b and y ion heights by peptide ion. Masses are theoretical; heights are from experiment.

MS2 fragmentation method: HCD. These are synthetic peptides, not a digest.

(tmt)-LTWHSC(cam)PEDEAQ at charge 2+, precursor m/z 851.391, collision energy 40
147.076 | 3401 = y1
218.114 | 1300 = y2
343.254 | 4600 = b1
444.302 | 10000 = b2
507.755 | 1899 = b6^2+
556.281 | 400 = b7^2+
620.803 | 500 = b8^2+
630.381 | 7598 = b3
678.316 | 900 = b9^2+
688.278 | 300 = y6
767.440 | 3999 = b4
854.472 | 2200 = b5
1014.503 | 600 = b6
1355.625 | 100 = b9

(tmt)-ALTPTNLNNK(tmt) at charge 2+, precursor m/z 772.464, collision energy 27
301.207 | 3799 = b1
376.276 | 1899 = y1
414.291 | 5400 = b2
490.319 | 1100 = y2
515.339 | 10000 = b3
565.822 | 600 = y8^2+
604.362 | 1400 = y3
622.364 | 200 = y9^2+
713.440 | 500 = b5
717.446 | 800 = y4
827.482 | 600 = b6
831.489 | 900 = y5
932.536 | 400 = y6
940.567 | 600 = b7
1029.589 | 7798 = y7
1054.609 | 500 = b8
1130.637 | 2000 = y8
1168.652 | 400 = b9
1243.721 | 1400 = y9

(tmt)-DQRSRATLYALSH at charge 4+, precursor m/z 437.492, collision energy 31
156.077 | 4900 = y1
243.109 | 1300 = y2
295.650 | 100 = y5^2+
345.197 | 10000 = b1
348.863 | 100 = b7^3+
356.193 | 300 = y3
386.558 | 200 = b8^3+
427.230 | 600 = y4
440.912 | 700 = b9^3+
464.591 | 1700 = b10^3+
468.257 | 7100 = y12^3+
502.286 | 1000 = b11^3+
516.285 | 200 = y9^2+
531.297 | 900 = b12^3+
579.333 | 300 = b8^2+
590.293 | 400 = y5
660.865 | 800 = b9^2+
696.383 | 2000 = b10^2+
752.925 | 300 = b11^2+
796.441 | 100 = b12^2+

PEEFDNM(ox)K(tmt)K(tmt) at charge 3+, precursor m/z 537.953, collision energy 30
227.103 | 4800 = b2
356.145 | 2800 = b3
367.270 | 1000 = y2^2+
376.276 | 1200 = y1
440.788 | 900 = y3^2+
497.810 | 3101 = y4^2+
503.214 | 500 = b4
555.323 | 3401 = y5^2+
618.241 | 800 = b5
618.792 | 200 = b8^2+
628.857 | 5601 = y6^2+
693.379 | 10000 = y7^2+
757.900 | 7202 = y8^2+

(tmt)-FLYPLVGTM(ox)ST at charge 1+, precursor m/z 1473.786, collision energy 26
377.239 | 600 = b1
490.323 | 2200 = b2
512.202 | 100 = y5
611.271 | 500 = y6
653.386 | 8901 = b3
750.439 | 500 = b4
821.407 | 5000 = y8
863.523 | 4500 = b5
962.591 | 10000 = b6
984.471 | 1500 = y9
1019.613 | 2000 = b7
1097.555 | 400 = y10
1120.660 | 2200 = b8
1267.696 | 1200 = b9
1354.728 | 1300 = b10

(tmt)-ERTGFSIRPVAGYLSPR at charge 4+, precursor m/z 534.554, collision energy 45
175.119 | 10000 = y1
258.161 | 2094 = b2^2+
272.172 | 4883 = y2
308.684 | 814 = b3^2+
337.195 | 698 = b4^2+
359.204 | 7440 = y3
392.894 | 582 = b8^3+
410.729 | 1628 = b5^2+
425.245 | 582 = b9^3+
454.245 | 8258 = b6^2+
458.268 | 465 = b10^3+
472.288 | 5234 = y4
480.269 | 1395 = y9^2+
481.947 | 349 = b11^3+
500.954 | 3255 = b12^3+
510.787 | 3255 = b7^2+
515.314 | 465 = b2
555.309 | 1628 = b13^3+
558.320 | 1628 = y10^2+
588.838 | 582 = b8^2+
593.000 | 465 = y16^3+
614.862 | 814 = y11^2+
616.362 | 698 = b3
635.351 | 1977 = y5
637.364 | 349 = b9^2+
654.365 | 465 = b16^3+
658.378 | 2442 = y12^2+
673.383 | 814 = b4
686.899 | 465 = b10^2+
692.373 | 5582 = y6
722.417 | 698 = b11^2+
731.912 | 1047 = y13^2+
750.928 | 3720 = b12^2+
760.423 | 1512 = y14^2+
763.410 | 7212 = y7
810.946 | 2326 = y15^2+
820.451 | 698 = b5
832.460 | 1745 = b13^2+
862.478 | 2791 = y8
907.484 | 1395 = b6
959.531 | 7095 = y9
1020.568 | 1628 = b7